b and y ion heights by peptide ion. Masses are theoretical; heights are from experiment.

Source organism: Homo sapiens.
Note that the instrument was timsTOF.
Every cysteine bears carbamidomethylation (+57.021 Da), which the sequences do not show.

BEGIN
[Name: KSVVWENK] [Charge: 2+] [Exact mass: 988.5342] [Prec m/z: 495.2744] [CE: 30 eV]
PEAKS
261.156,489 <y2>
315.203,466 <b3>
390.198,406 <y3>
576.278,391 <y4>
600.350,519 <b5>
675.346,564 <y5>
729.393,428 <b6>
774.414,1000 <y6>
843.436,797 <b7>
861.446,308 <y7>
END

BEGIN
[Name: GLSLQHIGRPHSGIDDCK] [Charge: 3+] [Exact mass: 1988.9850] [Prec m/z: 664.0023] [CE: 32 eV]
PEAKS
258.145,531 <b3>
307.143,802 <y2>
371.229,781 <b4>
422.170,354 <y3>
481.780,375 <b9(2+)>
598.836,401 <b11(2+)>
621.288,1000 <y11(2+)>
636.346,417 <b6>
642.352,214 <b12(2+)>
677.830,542 <y12(2+)>
707.303,260 <y6>
727.405,422 <b14(2+)>
746.360,401 <y13(2+)>
749.430,234 <b7>
784.918,406 <b15(2+)>
794.335,99 <y7>
806.452,193 <b8>
842.432,318 <b16(2+)>
866.931,531 <y15(2+)>
910.447,323 <y16(2+)>
962.553,214 <b9>
1196.665,297 <b11>
END

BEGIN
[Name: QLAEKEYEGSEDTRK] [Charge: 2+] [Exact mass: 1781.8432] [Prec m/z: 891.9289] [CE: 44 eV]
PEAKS
404.262,1000 <y3>
442.230,826 <b4>
519.289,548 <y4>
570.325,96 <b5>
648.331,391 <y5>
699.367,478 <b6>
735.363,409 <y6>
792.385,200 <y7>
862.430,400 <b7>
921.427,600 <y8>
991.473,322 <b8>
1084.491,583 <y9>
1213.533,539 <y10>
1341.628,565 <y11>
1470.671,87 <y12>
END